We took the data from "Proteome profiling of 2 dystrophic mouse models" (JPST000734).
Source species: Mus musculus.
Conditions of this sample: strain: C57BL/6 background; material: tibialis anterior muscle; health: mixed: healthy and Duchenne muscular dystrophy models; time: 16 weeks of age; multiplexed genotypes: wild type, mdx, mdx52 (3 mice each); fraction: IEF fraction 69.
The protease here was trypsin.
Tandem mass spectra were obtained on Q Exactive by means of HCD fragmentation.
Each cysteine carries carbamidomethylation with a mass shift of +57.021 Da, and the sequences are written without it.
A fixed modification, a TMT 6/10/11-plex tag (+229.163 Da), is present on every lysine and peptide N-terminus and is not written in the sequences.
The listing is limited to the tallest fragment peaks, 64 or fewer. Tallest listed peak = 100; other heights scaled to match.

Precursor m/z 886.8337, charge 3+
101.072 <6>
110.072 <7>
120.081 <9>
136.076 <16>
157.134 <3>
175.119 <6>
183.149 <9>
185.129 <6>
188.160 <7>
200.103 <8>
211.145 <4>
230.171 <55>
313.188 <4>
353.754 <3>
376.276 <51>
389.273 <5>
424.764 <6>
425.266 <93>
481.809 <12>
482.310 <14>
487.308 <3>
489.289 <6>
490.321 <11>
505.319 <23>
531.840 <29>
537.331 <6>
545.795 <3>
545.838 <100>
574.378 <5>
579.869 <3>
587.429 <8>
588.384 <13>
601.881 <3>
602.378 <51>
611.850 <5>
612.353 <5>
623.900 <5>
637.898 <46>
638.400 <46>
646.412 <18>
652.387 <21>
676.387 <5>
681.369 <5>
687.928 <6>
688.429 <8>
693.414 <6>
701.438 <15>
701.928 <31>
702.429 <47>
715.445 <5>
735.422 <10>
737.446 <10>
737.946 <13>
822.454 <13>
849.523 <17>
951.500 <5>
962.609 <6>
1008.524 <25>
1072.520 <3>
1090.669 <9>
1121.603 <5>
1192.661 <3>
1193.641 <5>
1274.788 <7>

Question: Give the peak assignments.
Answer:
  376.276 y1
  505.319 y2
  652.387 y3
  1072.520 y7
  587.429 b1
  849.523 b3
  425.266 b3^2+
  962.609 b4
  481.809 b4^2+
  1090.669 b5
  545.838 b5^2+
  602.378 b6^2+
  1274.788 b7
  637.898 b7^2+
  701.928 b8^2+
  737.446 b9^2+
  487.308 y2-18
  735.422 y4-64
  822.454 y5-64
  951.500 y6-64
  1008.524 y7-64
  1121.603 y8-64
  693.414 b8-17^2+
  157.134 int LA-28
  185.129 int LA
  200.103 int AQ
  313.188 int QLA
  101.072 immonium Q
  120.081 immonium F
  230.171 tag ion
  482.310 b4^2+ isotope
  638.400 b7^2+ isotope
  702.429 b8^2+ isotope
  737.946 b9^2+ isotope

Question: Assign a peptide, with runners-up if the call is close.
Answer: KFDLQLAQALGESM(ox)FEK
Probability: 0.99